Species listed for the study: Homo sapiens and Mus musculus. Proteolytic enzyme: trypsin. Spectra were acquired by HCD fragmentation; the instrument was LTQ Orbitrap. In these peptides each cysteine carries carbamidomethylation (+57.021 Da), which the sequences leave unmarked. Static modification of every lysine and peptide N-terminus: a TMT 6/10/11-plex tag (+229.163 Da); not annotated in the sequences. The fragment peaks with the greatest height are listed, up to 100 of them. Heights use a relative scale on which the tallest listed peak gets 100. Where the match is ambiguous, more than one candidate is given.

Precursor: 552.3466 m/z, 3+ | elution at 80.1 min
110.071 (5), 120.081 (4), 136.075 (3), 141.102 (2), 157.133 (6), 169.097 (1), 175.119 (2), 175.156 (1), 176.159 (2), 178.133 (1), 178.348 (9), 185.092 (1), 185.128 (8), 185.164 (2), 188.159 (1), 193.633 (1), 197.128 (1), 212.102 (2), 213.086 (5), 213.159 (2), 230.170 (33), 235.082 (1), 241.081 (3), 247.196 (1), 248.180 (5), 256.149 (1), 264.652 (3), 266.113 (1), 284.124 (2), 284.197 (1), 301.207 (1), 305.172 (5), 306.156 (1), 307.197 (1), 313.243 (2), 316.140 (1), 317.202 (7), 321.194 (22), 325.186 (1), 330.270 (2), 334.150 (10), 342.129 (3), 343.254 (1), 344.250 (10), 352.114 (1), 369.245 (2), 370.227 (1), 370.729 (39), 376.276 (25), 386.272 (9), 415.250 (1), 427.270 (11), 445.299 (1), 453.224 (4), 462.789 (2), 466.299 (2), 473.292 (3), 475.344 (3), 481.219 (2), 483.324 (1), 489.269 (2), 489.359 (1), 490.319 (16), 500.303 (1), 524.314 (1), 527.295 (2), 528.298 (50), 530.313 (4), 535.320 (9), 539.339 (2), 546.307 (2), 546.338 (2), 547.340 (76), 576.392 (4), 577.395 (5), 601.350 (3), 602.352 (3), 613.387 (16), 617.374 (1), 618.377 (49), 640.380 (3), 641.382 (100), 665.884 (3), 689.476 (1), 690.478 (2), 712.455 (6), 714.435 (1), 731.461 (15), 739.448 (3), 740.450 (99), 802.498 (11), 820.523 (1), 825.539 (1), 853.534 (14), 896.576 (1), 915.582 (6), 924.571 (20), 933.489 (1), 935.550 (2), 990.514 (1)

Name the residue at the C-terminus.
Lysine [K].

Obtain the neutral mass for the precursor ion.
1654.018 Da; that is (m/z − 1.00728) times 3.

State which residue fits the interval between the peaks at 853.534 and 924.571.
Observed difference: 71.037. Matching residue: alanine (A). Residue mass: 71.037.

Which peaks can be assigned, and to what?
y1 +K = 376.276, y2 +N = 490.319, y3 +G = 547.340, y4 +A = 618.377, y5 +L = 731.461, y6 +A = 802.498, y7 +I = 915.582, b1 +S = 317.202, b3 +PN = 528.298, b4 +I = 641.382, b5 +V = 740.450, b6 +I = 853.534, b7 +A = 924.571, y2-NH3 = 473.292, y3-NH3 = 530.313, y4-NH3 = 601.350, y5-NH3 = 714.435, a3 = 500.303, a4 = 613.387, a5 = 712.455, a6 = 825.539, a7 = 896.576, parent-H2O+++ = 546.338, int. IA-CO = 157.133, int. IA = 185.128, int. IV-CO = 185.164, int. PN = 212.102, int. IV = 213.159, int. VIA = 284.197, int. PNI = 325.186, intact tag = 230.170

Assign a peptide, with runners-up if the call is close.
SPNIVIALAGNK
Posterior probability: 0.99

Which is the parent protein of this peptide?
Ras-related protein Rab-5C (RAB5C, P51148, Homo sapiens), residues 124 to 135 (other genes whose proteins hold it: 1).